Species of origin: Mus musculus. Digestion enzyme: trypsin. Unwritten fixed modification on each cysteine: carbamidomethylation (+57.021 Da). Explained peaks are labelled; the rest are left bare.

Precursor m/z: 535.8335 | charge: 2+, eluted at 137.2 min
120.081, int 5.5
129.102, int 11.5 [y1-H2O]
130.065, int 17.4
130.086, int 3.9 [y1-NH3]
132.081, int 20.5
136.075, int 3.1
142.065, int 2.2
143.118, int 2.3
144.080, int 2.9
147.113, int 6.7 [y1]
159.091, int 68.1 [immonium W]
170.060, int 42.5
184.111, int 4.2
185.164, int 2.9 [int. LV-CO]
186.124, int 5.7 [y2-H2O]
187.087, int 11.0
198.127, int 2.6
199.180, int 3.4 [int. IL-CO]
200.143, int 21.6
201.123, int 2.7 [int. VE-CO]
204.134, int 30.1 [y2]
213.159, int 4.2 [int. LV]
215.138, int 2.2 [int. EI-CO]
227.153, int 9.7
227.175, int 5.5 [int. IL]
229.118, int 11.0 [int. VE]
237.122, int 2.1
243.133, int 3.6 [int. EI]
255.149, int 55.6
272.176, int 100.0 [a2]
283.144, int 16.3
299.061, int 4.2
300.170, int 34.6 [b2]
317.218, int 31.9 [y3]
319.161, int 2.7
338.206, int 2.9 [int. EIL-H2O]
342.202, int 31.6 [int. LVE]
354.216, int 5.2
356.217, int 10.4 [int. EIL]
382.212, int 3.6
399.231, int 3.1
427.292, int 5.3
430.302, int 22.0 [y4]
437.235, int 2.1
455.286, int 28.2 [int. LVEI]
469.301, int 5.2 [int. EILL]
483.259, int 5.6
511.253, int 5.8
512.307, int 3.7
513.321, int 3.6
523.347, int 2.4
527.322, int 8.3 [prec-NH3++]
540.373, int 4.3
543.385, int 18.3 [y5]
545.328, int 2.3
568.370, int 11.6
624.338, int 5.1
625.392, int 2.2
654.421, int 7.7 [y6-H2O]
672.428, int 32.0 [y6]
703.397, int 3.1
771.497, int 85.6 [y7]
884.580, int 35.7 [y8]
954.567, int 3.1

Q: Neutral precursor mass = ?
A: 1069.652 Da, found by subtracting 1.00728 from the m/z and multiplying the difference by 2.

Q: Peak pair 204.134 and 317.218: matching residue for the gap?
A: A difference of 113.084 is observed; it matches leucine or isoleucine (L/I), residue mass 113.084.

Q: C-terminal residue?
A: K (lysine).

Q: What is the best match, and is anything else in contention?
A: WLVEILLGK
Estimated probability: 0.99
Lower-ranked matches: none